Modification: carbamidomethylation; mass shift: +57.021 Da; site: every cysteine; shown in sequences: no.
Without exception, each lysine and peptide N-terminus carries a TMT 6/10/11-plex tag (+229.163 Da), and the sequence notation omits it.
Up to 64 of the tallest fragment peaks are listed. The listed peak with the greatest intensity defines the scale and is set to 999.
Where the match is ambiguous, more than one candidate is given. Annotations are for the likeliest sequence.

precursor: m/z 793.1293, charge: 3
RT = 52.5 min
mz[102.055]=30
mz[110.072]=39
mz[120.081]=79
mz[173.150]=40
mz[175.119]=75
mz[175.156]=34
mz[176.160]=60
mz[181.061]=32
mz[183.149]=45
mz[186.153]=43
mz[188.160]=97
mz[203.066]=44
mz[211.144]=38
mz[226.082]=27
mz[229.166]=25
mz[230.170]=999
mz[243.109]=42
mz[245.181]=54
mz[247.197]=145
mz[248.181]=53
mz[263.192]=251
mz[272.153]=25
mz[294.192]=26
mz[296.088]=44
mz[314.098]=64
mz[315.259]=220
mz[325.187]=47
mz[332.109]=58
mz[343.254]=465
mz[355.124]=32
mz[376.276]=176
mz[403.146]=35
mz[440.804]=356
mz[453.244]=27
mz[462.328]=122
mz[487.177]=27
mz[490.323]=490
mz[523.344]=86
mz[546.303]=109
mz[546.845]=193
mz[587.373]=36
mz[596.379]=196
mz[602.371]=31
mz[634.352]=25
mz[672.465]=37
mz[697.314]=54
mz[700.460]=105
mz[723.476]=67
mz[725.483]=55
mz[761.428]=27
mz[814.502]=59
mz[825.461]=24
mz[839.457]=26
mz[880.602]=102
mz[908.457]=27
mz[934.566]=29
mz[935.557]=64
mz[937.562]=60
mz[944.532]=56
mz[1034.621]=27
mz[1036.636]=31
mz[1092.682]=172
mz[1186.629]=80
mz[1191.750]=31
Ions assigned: 230.170 is tag ion, 490.323 is b2, 343.254 is b1, 440.804 is y3 2+, 315.259 is a1, 596.379 is y6 2+, 546.845 is y5 2+, 376.276 is y1, 1092.682 is y5, 462.328 is a2, 700.460 is b4, 880.602 is y3, 523.344 is y2, 1186.629 is b8, 120.081 is immonium F, 814.502 is b5, 944.532 is y12 2+, 697.314 is internal-PLNQED, 325.187 is internal-PLN, 183.149 is internal-PL-CO, 243.109 is internal-NQ, 211.144 is internal-PL, 672.465 is a4, 587.373 is b3, 1191.750 is y6, 102.055 is immonium E, 453.244 is internal-PLNQ, 487.177 is internal-NQED, 839.457 is y10 2+
Putative IDs:
  LFPLNQEDVPDKFK (prob. 99%)
Mass error: -0.0 ppm; Share of listed intensity explained: 70%; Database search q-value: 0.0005; Observed mass: 2376.366 Da; Stretches of unproven order: Q6-D8, P10-D11

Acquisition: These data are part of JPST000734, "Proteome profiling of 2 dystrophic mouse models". The material is from Mus musculus. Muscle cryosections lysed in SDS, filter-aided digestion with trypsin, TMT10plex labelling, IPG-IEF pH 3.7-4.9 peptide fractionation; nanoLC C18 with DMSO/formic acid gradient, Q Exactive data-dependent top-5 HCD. Conditions of this sample: strain: C57BL/6 background; material: tibialis anterior muscle; health: mixed: healthy and Duchenne muscular dystrophy models; multiplexed genotypes: wild type, mdx, mdx52 (3 mice each); fraction: IEF fraction 57. Protein cleavage by trypsin. Instrument and fragmentation method: Q Exactive, HCD.